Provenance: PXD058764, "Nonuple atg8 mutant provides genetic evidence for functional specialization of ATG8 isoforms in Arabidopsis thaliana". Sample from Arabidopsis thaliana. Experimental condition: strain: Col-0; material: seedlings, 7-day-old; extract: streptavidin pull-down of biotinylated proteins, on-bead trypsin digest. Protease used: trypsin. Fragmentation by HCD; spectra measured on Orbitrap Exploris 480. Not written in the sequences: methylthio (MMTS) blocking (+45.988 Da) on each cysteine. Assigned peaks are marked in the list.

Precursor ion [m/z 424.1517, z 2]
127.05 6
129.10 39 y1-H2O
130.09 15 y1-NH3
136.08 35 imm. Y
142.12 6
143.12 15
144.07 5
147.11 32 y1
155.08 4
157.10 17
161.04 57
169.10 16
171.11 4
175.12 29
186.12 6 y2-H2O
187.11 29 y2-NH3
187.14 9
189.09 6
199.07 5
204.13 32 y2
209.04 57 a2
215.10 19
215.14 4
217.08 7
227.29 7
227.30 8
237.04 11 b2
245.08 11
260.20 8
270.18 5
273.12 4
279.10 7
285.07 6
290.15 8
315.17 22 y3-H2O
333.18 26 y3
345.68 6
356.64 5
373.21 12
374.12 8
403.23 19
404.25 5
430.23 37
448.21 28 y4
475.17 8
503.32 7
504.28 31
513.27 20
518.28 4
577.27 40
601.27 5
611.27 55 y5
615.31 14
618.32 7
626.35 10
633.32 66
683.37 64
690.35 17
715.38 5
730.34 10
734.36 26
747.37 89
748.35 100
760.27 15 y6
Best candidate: SCYDEGK
Posterior probability: 99%
Modifications: only the fixed ones; Theoretical neutral mass: 846.2888 Da; Precursor mass error: +0.1 ppm; Bond coverage: 6 of 6; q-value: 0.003; Order taken from the database: none